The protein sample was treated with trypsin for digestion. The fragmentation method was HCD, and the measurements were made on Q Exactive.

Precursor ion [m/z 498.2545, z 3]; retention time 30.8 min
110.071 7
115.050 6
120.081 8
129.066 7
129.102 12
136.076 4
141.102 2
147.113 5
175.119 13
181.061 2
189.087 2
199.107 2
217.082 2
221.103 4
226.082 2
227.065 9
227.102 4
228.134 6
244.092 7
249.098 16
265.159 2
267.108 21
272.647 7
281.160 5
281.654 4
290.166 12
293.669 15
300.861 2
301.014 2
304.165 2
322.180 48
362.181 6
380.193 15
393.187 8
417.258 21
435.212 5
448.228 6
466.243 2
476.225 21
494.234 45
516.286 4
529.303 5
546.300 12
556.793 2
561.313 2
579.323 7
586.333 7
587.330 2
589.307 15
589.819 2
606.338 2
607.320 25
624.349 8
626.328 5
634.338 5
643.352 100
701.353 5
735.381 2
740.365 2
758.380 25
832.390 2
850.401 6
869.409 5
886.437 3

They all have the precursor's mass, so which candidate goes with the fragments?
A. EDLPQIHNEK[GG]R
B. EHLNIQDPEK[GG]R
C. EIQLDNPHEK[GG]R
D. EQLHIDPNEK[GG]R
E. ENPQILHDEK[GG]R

B fits best. Number of matched b and y ions: 3 for A, 14 for B, 3 for C, 3 for D and 4 for E.

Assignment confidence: firm
Assignments:
643.352  y4
322.180  y4 2+
494.234  b4
758.380  y5
607.320  b5
476.225  b4-H2O
267.108  b2
417.258  y2
249.098  b2-H2O
380.193  b3
589.307  b5-H2O
175.119  y1
546.300  y3
244.092  int(QD)
110.071  immonium H
579.323  a5
362.181  b3-H2O
228.134  int(LN)
850.401  b7
869.409  y6-NH3
435.212  y6-NH3 2+
626.328  y4-NH3
227.102  int(PE)
886.437  y6
304.165  b5 2+
466.243  a4
832.390  b7-H2O
199.107  int(PE-CO)
735.381  b6
740.365  y5-H2O